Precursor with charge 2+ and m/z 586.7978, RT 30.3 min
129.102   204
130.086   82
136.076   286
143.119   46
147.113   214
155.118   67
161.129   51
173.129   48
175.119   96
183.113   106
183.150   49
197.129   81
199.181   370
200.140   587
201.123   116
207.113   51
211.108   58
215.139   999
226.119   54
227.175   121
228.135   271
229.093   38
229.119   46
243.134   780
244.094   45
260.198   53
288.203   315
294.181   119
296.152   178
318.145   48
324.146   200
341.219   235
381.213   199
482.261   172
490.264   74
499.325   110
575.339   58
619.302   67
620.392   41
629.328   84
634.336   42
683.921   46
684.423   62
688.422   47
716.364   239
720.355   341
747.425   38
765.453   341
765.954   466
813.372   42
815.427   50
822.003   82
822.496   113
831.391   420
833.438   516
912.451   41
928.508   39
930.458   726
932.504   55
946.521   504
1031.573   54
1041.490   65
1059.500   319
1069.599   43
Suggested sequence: IEVDSFTSFK - 99%
Chemical formula: C54H81N11O18
Monoisotopic mass: 1171.5761 Da
Share of listed intensity explained: 41%
Cleavages seen: 9 of 9
Peak identities: 129.102 -> y1-H2O; 130.086 -> y1-NH3; 147.113 -> y1; 215.139 -> a2; 243.134 -> b2; 294.181 -> y2; 381.213 -> y3; 482.261 -> y4; 629.328 -> y5; 716.364 -> y6; 813.372 -> y7-H2O; 831.391 -> y7; 912.451 -> y8-H2O; 930.458 -> y8; 1041.490 -> y9-H2O; 1059.500 -> y9

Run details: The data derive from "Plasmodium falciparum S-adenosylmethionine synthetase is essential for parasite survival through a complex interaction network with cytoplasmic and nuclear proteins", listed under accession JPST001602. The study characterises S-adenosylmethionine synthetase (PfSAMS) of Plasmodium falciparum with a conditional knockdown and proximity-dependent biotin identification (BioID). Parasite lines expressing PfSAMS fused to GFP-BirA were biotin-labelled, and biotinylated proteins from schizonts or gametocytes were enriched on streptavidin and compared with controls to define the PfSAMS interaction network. The sample: organism: Plasmodium falciparum; strain: NF54; extract: streptavidin pull-down of biotinylated proteins; method: nanoLC-MS/MS Orbitrap Exploris 480 DDA positive mode. Proteolytic enzyme: trypsin. Acquired with HCD fragmentation.